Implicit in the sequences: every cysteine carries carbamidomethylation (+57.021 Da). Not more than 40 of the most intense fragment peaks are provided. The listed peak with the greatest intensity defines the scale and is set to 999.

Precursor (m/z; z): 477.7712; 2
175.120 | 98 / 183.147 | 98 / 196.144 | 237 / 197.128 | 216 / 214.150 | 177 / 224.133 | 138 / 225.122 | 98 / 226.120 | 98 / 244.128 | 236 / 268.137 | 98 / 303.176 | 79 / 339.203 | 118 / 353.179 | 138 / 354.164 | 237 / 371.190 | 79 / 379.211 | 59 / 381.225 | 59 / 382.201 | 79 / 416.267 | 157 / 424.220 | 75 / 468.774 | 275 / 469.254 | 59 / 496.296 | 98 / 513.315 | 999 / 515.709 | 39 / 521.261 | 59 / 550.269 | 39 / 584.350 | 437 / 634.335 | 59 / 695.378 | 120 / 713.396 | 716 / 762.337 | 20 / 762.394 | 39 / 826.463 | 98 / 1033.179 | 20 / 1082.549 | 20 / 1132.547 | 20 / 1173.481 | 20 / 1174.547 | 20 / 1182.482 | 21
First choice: QLEAPLQR - 99%
Modifications: none | Chemical formula: C41H71N13O13 | Monoisotopic mass: 953.5294 Da | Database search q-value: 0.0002 | Observed mass: 953.528 Da | Order taken from the database: none
Fragment assignments:
175.120 | 98 y1 / 183.147 | 98 unknown / 196.144 | 237 unknown / 197.128 | 216 unknown / 214.150 | 177 unknown / 224.133 | 138 unknown / 225.122 | 98 b2-NH3 / 226.120 | 98 unknown / 244.128 | 236 unknown / 268.137 | 98 unknown / 303.176 | 79 y2 / 339.203 | 118 internal PLQ / 353.179 | 138 b3-H2O / 354.164 | 237 b3-NH3 / 371.190 | 79 b3 / 379.211 | 59 unknown / 381.225 | 59 unknown / 382.201 | 79 unknown / 416.267 | 157 y3 / 424.220 | 75 b4-H2O / 468.774 | 275 prec-H2O^2 / 469.254 | 59 prec-NH3^2 / 496.296 | 98 y4-NH3 / 513.315 | 999 y4 / 515.709 | 39 unknown / 521.261 | 59 unknown / 550.269 | 39 unknown / 584.350 | 437 y5 / 634.335 | 59 unknown / 695.378 | 120 y6-H2O / 713.396 | 716 y6 / 762.337 | 20 unknown / 762.394 | 39 unknown / 826.463 | 98 y7 / 1033.179 | 20 unknown / 1082.549 | 20 unknown / 1132.547 | 20 unknown / 1173.481 | 20 unknown / 1174.547 | 20 unknown / 1182.482 | 21 unknown

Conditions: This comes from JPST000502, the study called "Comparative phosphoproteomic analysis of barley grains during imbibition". Recorded for this sample: organism: Hordeum vulgare; strain: Golden Promise; material: embryo; extract: phosphopeptide enrichment (HAMMOC, titania). Protein cleavage by trypsin. Data acquired on TripleTOF 5600.